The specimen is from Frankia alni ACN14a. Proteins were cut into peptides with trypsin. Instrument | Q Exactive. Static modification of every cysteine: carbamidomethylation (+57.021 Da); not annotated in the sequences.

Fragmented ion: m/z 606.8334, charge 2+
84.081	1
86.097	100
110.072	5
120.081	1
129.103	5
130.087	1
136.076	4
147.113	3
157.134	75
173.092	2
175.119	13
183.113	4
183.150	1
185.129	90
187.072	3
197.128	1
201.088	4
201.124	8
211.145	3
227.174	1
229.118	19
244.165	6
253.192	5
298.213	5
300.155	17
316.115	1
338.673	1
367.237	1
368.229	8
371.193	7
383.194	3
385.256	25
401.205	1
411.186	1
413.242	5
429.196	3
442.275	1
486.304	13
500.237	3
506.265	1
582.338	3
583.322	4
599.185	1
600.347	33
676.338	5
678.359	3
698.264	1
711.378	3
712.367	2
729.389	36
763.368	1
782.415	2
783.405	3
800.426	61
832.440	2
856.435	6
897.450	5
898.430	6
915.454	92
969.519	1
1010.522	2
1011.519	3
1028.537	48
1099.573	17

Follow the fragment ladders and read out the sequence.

The precursor sits at m/z 606.8334 with charge 2+, so the neutral mass is 1211.652 Da.

We read the y series from the C-terminus, starting from water plus a proton (19.018):
y1 175.119: +156.101 = R
y3 385.256: +210.137 = a gap that could be L/I + P
y4 486.304: +101.048 = T
y5 600.347: +114.043 = N
y6 729.389: +129.042 = E
y7 800.426: +71.037 = A
y8 915.454: +115.028 = D
y9 1028.537: +113.083 = L/I
y10 1099.573: +71.036 = A
Mass difference, last y ion to MH+: 113.09 = L/I

From the N-terminus, the b series, with one proton (1.007) as its origin:
b2 185.129: +184.122 = a gap that could be A + L/I
b3 298.213: +113.084 = L/I
b4 413.242: +115.029 = D

So far the sequence reads LALDAENT(210.137 Da)R, with masses in place of the unread parts. Each L may be isoleucine.

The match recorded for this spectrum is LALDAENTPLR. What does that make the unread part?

210.137 Da is PL, whose residues add up to 210.137.
Total: 1211.651 Da calculated, 1211.652 Da from the precursor.

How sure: 99%
Interpreted peaks:
86.097	immonium L/I
157.134	a2
173.092	int. AE-CO
175.119	y1
183.150	int. PL-CO
185.129	b2
187.072	int. DA
201.088	int. AE
201.124	int. LD-CO
211.145	int. PL
229.118	int. LD
298.213	b3
300.155	int. ALD
316.115	int. DAE
368.229	y3-NH3
371.193	int. ALDA
385.256	y3
413.242	b4
429.196	int. LDAE
486.304	y4
582.338	y5-H2O
583.322	y5-NH3
600.347	y5
711.378	y6-H2O
712.367	y6-NH3
729.389	y6
782.415	y7-H2O
783.405	y7-NH3
800.426	y7
897.450	y8-H2O
898.430	y8-NH3
915.454	y8
1010.522	y9-H2O
1011.519	y9-NH3
1028.537	y9
1099.573	y10